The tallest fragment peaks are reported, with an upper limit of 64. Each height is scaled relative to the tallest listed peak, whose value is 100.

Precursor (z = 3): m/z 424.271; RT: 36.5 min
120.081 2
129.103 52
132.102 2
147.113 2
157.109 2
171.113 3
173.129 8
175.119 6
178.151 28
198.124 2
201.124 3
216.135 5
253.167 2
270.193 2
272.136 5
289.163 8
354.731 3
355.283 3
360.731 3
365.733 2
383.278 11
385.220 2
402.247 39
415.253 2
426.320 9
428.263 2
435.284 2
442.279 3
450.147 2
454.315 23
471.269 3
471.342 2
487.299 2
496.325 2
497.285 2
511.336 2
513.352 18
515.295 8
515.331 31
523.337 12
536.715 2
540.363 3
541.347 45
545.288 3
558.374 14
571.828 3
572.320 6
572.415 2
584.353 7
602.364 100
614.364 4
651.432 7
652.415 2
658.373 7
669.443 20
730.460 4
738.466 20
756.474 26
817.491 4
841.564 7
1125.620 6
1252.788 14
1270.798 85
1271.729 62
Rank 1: RLLASKSLLNR, 0.99
Chemical formula: C55H103N19O15 | Calculated monoisotopic mass: 1269.7881 Da | Intensity explained: 67% | Backbone bonds with an ion: 9 of 10 | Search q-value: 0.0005 | Source protein: Translocon-associated protein subunit beta (SSR2, P43308) | Measured neutral mass: 1269.791 Da
Marked peaks: 602.364 is y5, 1270.798 is parent, 541.347 is b5, 402.247 is y3, 515.331 is y4, 756.474 is b7, 454.315 is b4, 669.443 is b6, 738.466 is b7-H2O, 513.352 is a5, 523.337 is b5-H2O, 383.278 is b3, 426.320 is a4, 289.163 is y2, 173.129 is SL-CO internal, 584.353 is y5-H2O, 651.432 is b6-H2O, 175.119 is y1, 216.135 is SK internal, 272.136 is y2-NH3, 730.460 is y6, 817.491 is y7, 201.124 is SL internal, 355.283 is a3, 435.284 is b8²⁺, 385.220 is y3-NH3, 253.167 is b2-NH3, 270.193 is b2, 365.733 is y6²⁺, 157.109 is y1-H2O, 198.124 is SK-H2O internal, 652.415 is b6-NH3

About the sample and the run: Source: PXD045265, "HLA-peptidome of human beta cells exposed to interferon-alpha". The sample material stems from Homo sapiens. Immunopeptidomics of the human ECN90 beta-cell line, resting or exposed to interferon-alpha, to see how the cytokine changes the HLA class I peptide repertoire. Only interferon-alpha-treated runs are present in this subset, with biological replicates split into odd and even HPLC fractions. Sample details: strain: ECN90 beta-cell line; material: pancreatic beta cells; treatment: interferon-alpha; fraction: odd HPLC fractions pool. The analysis was done without digesting the sample with a protease. The instrument was Q Exactive HF.